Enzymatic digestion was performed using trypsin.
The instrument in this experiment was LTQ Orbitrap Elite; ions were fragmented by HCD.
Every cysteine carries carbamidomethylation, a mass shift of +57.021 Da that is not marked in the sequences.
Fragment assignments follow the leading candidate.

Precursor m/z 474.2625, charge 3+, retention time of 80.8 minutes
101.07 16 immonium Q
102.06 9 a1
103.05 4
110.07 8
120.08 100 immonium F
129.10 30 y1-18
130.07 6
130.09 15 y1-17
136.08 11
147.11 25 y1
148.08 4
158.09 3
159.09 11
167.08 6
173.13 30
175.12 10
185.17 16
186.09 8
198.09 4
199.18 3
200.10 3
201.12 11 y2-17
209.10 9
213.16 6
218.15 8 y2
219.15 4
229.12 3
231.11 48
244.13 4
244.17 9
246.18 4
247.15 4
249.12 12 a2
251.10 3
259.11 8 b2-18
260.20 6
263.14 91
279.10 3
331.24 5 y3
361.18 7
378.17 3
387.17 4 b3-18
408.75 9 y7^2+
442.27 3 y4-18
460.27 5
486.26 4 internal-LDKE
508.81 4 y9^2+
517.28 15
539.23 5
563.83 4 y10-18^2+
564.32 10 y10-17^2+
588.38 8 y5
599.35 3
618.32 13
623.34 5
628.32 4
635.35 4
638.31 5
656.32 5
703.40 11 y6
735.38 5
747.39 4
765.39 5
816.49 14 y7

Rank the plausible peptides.
EFQSILDKELAK (99%)